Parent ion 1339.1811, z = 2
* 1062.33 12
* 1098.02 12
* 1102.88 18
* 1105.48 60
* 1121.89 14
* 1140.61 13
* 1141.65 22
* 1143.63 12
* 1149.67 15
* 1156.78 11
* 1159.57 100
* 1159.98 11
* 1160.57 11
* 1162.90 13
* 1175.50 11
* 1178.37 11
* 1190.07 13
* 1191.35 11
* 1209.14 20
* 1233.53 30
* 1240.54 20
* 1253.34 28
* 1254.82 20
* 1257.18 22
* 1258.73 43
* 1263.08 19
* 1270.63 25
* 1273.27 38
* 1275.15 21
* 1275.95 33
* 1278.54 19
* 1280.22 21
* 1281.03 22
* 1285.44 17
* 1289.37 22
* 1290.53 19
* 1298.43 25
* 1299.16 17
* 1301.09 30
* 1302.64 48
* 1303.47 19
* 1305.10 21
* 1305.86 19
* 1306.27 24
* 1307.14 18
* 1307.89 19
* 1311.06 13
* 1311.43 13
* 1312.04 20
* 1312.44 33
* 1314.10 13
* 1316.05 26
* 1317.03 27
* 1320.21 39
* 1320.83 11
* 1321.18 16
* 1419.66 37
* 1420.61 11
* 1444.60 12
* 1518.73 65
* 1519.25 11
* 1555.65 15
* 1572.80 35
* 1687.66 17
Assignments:
  1105.48 b7
  1159.57 y10
  1233.53 b8
  1258.73 y11
  1419.66 b10
  1420.61 b10 M+1
  1518.73 b11
  1572.80 y14
Potential peptides:
- [TMTpro]-DVEQTLDQGEVPSTEQDTLIR - 90%
Modified residues: a TMTpro tag on the N-terminus; Chemical formula: C106[13C]7H186N28[15N]2O44; Error: +2.3 ppm; Matched intensity: 26%; Backbone bonds with an ion: 4 of 20; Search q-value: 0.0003; From protein: Pigment protein (KY5_8117, A0A291QNQ0); Residues: 298-318; Residues whose order the peaks leave open: D1-D7, G9-E10, P12-R21

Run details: Organism of origin: Streptomyces formicae. Sample details: material: whole-cell biomass; medium: SFM agar; time: 5 days growth. Proteins were digested with trypsin. MS/MS on Orbitrap Eclipse, fragmentation by CID. Low-resolution MS/MS; allow 0.5 m/z on fragment masses.